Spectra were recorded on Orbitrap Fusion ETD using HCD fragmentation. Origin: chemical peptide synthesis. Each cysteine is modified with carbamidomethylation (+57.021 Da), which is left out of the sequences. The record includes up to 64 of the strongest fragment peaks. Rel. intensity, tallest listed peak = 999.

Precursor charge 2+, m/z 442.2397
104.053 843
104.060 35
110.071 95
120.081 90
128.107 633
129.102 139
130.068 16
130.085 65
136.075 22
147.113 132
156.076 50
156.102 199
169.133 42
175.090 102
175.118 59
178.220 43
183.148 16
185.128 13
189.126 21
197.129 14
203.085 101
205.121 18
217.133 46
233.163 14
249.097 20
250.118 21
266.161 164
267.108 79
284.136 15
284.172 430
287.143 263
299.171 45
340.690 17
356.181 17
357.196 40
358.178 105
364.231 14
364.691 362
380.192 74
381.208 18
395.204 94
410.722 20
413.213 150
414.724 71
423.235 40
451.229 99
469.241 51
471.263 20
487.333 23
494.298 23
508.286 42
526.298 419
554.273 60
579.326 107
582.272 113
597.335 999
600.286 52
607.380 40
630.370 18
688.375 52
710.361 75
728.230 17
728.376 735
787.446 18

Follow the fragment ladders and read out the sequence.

Precursor record: m/z 442.2397 | charge 2+ | neutral mass 882.465 Da.

Start at 19.018 (water plus a proton) and follow the y series from the C-terminus:
y1 147.113: +128.095 = K
y2 284.172: +137.059 = H
y3 413.213: +129.041 = E
y4 526.298: +113.085 = L/I
y5 597.335: +71.037 = A
y6 728.376: +131.041 = M
Gap between the last y ion and the whole peptide (MH+): 155.10 = L/I with the terminal +42.01

We read the b series from the N-terminus, starting from a proton (1.007):
b1 156.102: +155.095 = L/I with the terminal +42.01
b2 287.143: +131.041 = M
b3 358.178: +71.035 = A
b4 471.263: +113.085 = L/I
MH+ less water exceeds the last b ion by 394.20, corresponding to an unassigned stretch

Peptide match (ac)-LMALEHK; calc. mass 882.463 Da. The mass differences alone cannot distinguish L from I.

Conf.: 85%
Peak identities: 147.113 y1+ +K | 284.172 y2+ +H | 413.213 y3+ +E | 526.298 y4+ +L | 597.335 y5+ +A | 299.171 y5++ | 728.376 y6+ +M | 364.691 y6++ | 156.102 b1+ +(ac)-L | 287.143 b2+ +M | 358.178 b3+ +A | 471.263 b4+ +L | 129.102 y1-H2O+ | 130.085 y1-NH3+ | 266.161 y2-H2O+ | 395.204 y3-H2O+ | 508.286 y4-H2O+ | 579.326 y5-H2O+ | 710.361 y6-H2O+ | 356.181 y6-NH3++ | 128.107 a1+ | 175.090 MA-CO internal | 185.128 AL internal | 203.085 MA internal | 249.097 EH-H2O internal | 267.108 EH internal | 380.192 LEH internal | 451.229 ALEH internal | 104.053 Imm-M | 110.071 Imm-H